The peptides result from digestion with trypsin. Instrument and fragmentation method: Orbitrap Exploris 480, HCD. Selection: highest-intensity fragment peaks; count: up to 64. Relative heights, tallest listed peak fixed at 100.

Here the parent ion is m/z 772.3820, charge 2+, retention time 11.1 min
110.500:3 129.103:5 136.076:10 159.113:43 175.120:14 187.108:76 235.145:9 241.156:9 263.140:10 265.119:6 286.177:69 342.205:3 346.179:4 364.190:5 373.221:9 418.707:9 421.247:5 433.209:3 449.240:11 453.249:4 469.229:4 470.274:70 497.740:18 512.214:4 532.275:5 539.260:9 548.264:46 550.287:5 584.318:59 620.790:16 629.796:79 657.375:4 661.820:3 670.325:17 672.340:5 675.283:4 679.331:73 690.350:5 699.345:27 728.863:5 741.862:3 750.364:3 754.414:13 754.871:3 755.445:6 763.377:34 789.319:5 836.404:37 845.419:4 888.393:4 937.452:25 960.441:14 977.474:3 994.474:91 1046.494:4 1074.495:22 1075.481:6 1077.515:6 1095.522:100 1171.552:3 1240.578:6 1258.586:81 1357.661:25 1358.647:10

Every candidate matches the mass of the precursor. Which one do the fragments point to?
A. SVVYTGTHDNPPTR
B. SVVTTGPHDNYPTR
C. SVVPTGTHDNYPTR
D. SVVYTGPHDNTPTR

Candidate A, SVVYTGTHDNPPTR. Matched b and y ion counts: 26 for A, 10 for B, 10 for C and 18 for D.

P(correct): 0.99
Matched peaks: 1095.52 y10, 994.47 y9, 1258.59 y11, 629.80 y11++, 187.11 b2, 679.33 y12++, 470.27 y4, 286.18 b3, 584.32 y5, 548.26 y10++, 159.11 a2, 836.40 y7, 763.38 precursor-H2O++, 699.35 y6, 937.45 y8, 1357.66 y12, 1074.50 b10, 497.74 y9++, 670.33 y12-H2O++, 620.79 y11-H2O++, 960.44 b9, 175.12 y1, 449.24 b4, 136.08 imm. Y, 263.14 internal-VY, 373.22 y3, 539.26 y10-H2O++, 235.15 internal-VY-CO, 418.71 y7++, 1077.52 y10-H2O, 265.12 internal-YT, 1240.58 y11-H2O, 364.19 internal-VYT, 532.28 b5-H2O, 550.29 b5, 421.25 a4, 690.35 b7-H2O, 728.86 y13++, 1046.49 a10, 845.42 b8, 346.18 internal-VYT-H2O, 469.23 y8++, 453.25 y4-NH3, 1171.55 b11